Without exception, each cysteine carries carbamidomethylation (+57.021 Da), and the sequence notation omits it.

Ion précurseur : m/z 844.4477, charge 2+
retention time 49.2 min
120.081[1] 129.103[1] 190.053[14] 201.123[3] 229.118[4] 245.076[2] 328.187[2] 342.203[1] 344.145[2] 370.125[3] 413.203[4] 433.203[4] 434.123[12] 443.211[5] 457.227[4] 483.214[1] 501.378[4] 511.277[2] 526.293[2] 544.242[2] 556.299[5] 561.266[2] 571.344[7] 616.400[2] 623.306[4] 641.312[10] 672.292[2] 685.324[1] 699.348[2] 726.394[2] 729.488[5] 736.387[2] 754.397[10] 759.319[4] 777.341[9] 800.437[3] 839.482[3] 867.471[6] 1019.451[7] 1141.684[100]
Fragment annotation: y4 at 501.378 | y5 +D at 616.400 | y6 +L at 729.488 | y10 at 1141.684 | y10(2+) at 571.344 | b1 +[Acetyl]-M[Oxidation] at 190.053 | b3 +ED at 434.123 | y1-H2O at 129.103 | b3-CH4SO at 370.125 | int. SL at 201.123 | int. DL at 229.118 | int. ED at 245.076 | int. LDL at 342.203 | int. DLD at 344.145 | int. DLPS at 413.203 | int. LDLD at 457.227 | int. PSLDLD at 641.312
Best match: [Acetyl]-M[Oxidation]EDLPSLDLDLLKK [strong, 90%]
Theoretical neutral mass: 1686.8750 Da | Mass error: +3.5 ppm | Matched intensity: 69% | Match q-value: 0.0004 | From protein: Eukaryotic translation initiation factor 2 subunit beta (PPAR00522_LOCUS9872, A0A7S0V415) | Location: 1-14 | Observed mass: 1686.881 Da

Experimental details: Sampled organism(s): Polytomella sp. SAG 198.80. Total cell proteins stacked in 12% SDS-PAGE, in-gel trypsin digestion; nanoLC-MS/MS on Ultimate 3000 RSLCnano with C18 column (80 min gradient) and Q Exactive HF; label-free MS1 quantification. Sample conditions: strain: SAG 198.80; material: cells; medium: HBP medium with butyrate (1 gC/L); time: exponential growth phase. Proteins were digested with trypsin. These spectra were measured on Q Exactive HF.